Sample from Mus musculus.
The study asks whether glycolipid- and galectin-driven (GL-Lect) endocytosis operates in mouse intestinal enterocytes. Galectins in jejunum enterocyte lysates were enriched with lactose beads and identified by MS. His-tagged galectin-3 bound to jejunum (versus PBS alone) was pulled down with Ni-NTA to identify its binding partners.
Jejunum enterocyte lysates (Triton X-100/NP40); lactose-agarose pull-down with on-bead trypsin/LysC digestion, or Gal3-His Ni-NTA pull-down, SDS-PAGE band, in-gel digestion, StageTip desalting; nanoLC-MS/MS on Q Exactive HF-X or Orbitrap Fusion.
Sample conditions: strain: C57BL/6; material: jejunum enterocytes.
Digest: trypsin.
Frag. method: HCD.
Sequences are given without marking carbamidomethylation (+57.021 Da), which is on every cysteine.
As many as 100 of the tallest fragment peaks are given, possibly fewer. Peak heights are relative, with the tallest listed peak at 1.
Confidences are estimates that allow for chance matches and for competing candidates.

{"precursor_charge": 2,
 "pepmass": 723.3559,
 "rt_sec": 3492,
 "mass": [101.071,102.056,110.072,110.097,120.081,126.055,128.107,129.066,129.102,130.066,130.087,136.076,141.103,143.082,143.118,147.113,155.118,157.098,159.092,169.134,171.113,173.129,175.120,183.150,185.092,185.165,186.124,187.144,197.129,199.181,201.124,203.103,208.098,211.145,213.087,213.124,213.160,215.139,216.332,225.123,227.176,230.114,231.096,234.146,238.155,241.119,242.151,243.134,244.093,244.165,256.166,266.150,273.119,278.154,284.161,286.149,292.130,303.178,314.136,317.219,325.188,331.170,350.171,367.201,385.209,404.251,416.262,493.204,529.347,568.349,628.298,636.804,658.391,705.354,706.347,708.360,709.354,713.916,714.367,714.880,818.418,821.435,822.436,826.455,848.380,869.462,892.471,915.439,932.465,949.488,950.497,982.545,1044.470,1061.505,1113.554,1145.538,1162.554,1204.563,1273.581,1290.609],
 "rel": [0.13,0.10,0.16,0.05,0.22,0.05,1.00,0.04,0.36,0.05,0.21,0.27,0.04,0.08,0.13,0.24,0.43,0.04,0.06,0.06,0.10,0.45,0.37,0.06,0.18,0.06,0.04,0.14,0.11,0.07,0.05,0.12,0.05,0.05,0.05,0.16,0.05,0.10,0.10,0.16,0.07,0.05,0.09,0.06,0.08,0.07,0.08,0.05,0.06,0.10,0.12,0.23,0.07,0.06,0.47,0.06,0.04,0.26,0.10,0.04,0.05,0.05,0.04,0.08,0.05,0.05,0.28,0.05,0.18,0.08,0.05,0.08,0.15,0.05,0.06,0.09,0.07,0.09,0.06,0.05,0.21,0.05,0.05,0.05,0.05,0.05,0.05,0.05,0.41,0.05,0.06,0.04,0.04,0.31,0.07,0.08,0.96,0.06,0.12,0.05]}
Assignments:
| m/z | ion |
|---|---|
| 101.071 | imm Q |
| 102.056 | imm E |
| 128.107 | a1 |
| 175.120 | y1 |
| 199.181 | internal LL-CO |
| 203.103 | internal TE-CO |
| 213.087 | internal TE-H2O |
| 215.139 | internal EL-CO |
| 225.123 | internal EL-H2O |
| 227.176 | internal LL |
| 230.114 | internal QT |
| 231.096 | internal TE |
| 242.151 | internal LQ |
| 243.134 | internal EL |
| 244.093 | internal EN |
| 256.166 | a2 |
| 266.150 | b2-H2O |
| 284.161 | b2 |
| 286.149 | y2-NH3 |
| 303.178 | y2 |
| 367.201 | b3-H2O |
| 385.209 | b3 |
| 416.262 | y3 |
| 529.347 | y4 |
| 628.298 | b5 |
| 636.804 | y10-H2O^2 |
| 658.391 | y5 |
| 818.418 | y6 |
| 915.439 | y7-NH3 |
| 932.465 | y7 |
| 1061.505 | y8 |
| 1145.538 | y9-NH3 |
| 1162.554 | y9 |
| 1273.581 | y10-NH3 |
| 1290.609 | y10 |
Match: (ac)-LQTENCELLQR
Confidence: 85%
Lower-ranked matches: anything else, 15%
Mods: acetylation on the N-terminus | Matched intensity: 52% | Bond coverage: 10 of 10 | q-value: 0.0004 | Taxon: Mus musculus | Observed mass: 1444.697 Da | Order not shown by the fragments: none